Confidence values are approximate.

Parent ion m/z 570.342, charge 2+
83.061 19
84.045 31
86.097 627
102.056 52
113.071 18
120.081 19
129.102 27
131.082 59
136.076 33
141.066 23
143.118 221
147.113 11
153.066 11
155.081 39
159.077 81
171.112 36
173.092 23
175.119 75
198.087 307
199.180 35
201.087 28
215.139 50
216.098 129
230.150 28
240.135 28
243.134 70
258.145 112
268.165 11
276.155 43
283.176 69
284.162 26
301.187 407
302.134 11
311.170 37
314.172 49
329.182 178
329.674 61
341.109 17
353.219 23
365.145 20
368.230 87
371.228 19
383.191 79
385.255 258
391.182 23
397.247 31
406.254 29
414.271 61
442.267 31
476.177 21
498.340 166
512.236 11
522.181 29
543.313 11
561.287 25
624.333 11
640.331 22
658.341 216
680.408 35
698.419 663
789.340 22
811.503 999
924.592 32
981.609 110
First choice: no peptide assigned

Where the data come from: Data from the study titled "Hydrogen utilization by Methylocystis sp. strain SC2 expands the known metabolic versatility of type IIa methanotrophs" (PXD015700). Species: Methylocystis hydrogenophila. Experimental condition: strain: SC2; material: cells. Digest: trypsin. Data were collected on Q Exactive.